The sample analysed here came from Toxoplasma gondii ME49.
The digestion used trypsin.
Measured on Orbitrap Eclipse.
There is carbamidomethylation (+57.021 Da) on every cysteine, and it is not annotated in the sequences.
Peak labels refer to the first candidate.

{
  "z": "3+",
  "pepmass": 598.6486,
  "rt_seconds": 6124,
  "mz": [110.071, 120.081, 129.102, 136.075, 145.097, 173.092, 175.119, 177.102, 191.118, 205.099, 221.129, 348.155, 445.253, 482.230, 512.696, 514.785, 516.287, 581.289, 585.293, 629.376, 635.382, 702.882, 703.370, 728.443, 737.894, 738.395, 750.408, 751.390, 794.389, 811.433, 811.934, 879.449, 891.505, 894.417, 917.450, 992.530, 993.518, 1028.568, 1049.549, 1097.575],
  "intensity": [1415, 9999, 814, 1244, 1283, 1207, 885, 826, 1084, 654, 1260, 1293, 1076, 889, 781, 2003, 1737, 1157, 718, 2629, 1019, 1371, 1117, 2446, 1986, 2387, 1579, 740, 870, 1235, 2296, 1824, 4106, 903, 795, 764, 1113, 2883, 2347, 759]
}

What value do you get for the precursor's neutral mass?
1792.924 Da, where the mass equals 3 times (m/z − 1.00728).

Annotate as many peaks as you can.
110.071 → imm. H
120.081 → imm. F
136.075 → imm. Y
145.097 → a2
173.092 → b2
175.119 → y1
348.155 → int(FAE)
445.253 → y4
514.785 → y9 2+
516.287 → y5
629.376 → y6
728.443 → y7
737.894 → y13 2+
738.395 → y13 2+ isotope
811.433 → y14 2+
811.934 → y14 2+ isotope
891.505 → y8
1028.568 → y9

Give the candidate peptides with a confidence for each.
ATFAEFVHYVIAGNVR
Confidence in the match: 99%
Lower-ranked matches: n/a

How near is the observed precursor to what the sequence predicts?
Error in ppm: -1.2 (calculated m/z 598.6493).

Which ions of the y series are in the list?
y1, y4, y5, y6, y7, y8, y9, y13 and y14.

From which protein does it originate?
Uncharacterized protein (TGME49_240980, S8FAH0), residues 335 to 350.

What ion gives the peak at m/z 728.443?
For m/z 728.443, the assignment is y7: the last 7 residues (VIAGNVR), charge 1+.